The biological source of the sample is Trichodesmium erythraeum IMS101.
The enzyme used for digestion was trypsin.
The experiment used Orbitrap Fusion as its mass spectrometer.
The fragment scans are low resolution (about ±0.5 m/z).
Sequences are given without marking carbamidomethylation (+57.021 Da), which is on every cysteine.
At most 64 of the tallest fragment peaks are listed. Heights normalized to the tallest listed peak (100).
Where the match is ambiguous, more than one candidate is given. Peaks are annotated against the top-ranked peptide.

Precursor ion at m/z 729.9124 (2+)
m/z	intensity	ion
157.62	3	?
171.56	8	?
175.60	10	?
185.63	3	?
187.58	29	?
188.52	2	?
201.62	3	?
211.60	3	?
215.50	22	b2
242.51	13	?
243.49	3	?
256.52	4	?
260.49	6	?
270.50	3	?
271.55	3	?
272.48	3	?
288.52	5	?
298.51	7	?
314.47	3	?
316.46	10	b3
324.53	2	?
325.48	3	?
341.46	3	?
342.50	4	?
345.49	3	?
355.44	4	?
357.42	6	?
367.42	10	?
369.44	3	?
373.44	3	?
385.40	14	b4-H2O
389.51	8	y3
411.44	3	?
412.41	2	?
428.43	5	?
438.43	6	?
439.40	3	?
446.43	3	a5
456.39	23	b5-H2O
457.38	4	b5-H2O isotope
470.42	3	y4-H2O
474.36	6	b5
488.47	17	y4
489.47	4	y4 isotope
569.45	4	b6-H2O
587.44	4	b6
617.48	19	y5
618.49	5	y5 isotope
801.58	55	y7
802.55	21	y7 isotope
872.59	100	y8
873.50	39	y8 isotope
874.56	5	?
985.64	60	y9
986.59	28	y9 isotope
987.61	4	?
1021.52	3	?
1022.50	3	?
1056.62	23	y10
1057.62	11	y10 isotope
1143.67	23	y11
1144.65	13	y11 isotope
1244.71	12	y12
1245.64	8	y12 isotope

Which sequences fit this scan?
DVTSAIAALEVTLR - very strong

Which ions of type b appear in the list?
b2, b3, b5 and b6.